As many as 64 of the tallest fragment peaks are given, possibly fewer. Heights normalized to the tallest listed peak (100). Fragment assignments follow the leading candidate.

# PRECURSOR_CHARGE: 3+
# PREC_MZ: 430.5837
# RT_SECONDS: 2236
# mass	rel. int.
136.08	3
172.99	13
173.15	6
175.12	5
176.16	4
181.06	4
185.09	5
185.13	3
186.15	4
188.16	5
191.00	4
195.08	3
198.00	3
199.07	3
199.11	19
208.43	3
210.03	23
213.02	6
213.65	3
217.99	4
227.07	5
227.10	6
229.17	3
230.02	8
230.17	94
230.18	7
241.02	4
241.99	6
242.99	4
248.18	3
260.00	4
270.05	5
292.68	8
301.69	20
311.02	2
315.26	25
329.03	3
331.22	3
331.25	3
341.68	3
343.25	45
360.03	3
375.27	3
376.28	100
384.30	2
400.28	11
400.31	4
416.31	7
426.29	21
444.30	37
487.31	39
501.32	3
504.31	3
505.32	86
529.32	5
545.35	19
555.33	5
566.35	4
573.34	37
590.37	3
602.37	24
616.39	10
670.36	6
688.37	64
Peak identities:
mz,ion
376.28,y(1)
505.32,y(2)
602.37,y(3)
301.69,y(3)^2
343.25,b(1)
444.30,b(2)
573.34,b(3)
688.37,b(4)
487.31,y(2)-18
292.68,y(3)-18^2
426.29,b(2)-18
555.33,b(3)-18
670.36,b(4)-18
315.26,a(1)
416.31,a(2)
545.35,a(3)
199.11,internal PE-28
227.10,internal PE
230.17,intact tag
Putative peptide: [TMT6plex]-LTEDPEK[TMT6plex] 98%
Mods: a TMT 6/10/11-plex tag on the N-terminus and a TMT 6/10/11-plex tag on K7
Chemical formula: C51[13C]8H98N10[15N]2O19
Mass error: +1.0 ppm
Explained intensity: 75%
Bond coverage: 6 of 6
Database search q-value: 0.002
Taxon: Homo sapiens
Measured neutral mass: 1288.729 Da

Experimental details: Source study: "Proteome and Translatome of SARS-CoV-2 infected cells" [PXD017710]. The specimen is from Homo sapiens. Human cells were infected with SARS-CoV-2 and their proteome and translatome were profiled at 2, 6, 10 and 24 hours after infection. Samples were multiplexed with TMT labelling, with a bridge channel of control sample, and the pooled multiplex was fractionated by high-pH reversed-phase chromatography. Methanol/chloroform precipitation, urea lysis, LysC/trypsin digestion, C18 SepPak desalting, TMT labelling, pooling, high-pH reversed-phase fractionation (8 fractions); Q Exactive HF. Experimental condition: run type: fraction series; material: cells; fraction: 2. For digestion, trypsin was used. MS instrument: Q Exactive HF | fragmentation: HCD.